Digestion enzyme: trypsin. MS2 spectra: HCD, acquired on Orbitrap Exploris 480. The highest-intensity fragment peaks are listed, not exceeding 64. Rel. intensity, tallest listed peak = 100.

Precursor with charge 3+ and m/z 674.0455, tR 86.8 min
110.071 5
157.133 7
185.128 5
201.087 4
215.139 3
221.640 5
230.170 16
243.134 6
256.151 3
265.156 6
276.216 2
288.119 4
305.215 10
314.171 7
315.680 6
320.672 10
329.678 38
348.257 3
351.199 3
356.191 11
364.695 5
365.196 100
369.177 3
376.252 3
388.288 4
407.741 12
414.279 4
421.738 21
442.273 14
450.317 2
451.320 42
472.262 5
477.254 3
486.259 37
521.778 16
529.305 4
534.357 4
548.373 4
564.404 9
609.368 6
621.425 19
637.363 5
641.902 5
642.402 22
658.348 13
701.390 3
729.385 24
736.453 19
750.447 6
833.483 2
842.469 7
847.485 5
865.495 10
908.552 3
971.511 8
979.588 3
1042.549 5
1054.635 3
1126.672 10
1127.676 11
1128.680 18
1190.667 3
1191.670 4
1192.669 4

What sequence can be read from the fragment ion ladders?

The precursor ion at m/z 674.0455 carries charge 3+, so its neutral mass is 2019.115 Da.

Start at 19.018 (water plus a proton) and follow the y series from the C-terminus:
y1 451.320: +432.302 = K(+304.21)
y2 564.404: +113.084 = L/I
y3 621.425: +57.021 = G
y4 736.453: +115.028 = perhaps D
y5 865.495: +129.042 = E
Last y ion to MH+: 1154.63 = an open gap

b series, N-terminal residue first, counted from a proton (1.007):
b1 442.273: +441.266 = H with the terminal +304.21
b2 529.305: +87.032 = S
b3 658.348: +129.043 = E
b4 729.385: +71.037 = A
b5 842.469: +113.084 = L/I
b6 971.511: +129.042 = E
b7 1042.549: +71.038 = A

Joining the ladders at b 1042.549 and y 865.495: 113.09 = L/I

So far the sequence reads [TMTpro]-HSEALEALE{115.028}GLK[TMTpro], with masses in place of the unread parts. Read L as L or I.

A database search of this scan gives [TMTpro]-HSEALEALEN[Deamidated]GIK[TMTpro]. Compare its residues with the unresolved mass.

115.028 Da is N[Deamidated], whose residues add up to 115.027.
Peptide mass: 2019.113 Da (calculated).

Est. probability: 99%
Matched peaks:
Imm-H 110.071
internal-AL-CO 157.133
internal-AL 185.128
internal-EA 201.087
internal-LE-CO 215.139
b1²⁺ 221.640
internal-LE 243.134
b2-H2O²⁺ 256.151
b2²⁺ 265.156
internal-SEA 288.119
whole tag 305.215
internal-EAL 314.171
b3-H2O²⁺ 320.672
b3²⁺ 329.678
b4-H2O²⁺ 356.191
b4²⁺ 365.196
a1 414.279
b5²⁺ 421.738
b1 442.273
y1 451.320
b6-H2O²⁺ 477.254
b6²⁺ 486.259
b7²⁺ 521.778
b2 529.305
y2 564.404
y3 621.425
y9-H2O²⁺ 637.363
b3 658.348
a4 701.390
b4 729.385
y4 736.453
b5 842.469
y5-H2O 847.485
y5 865.495
b6 971.511
b7 1042.549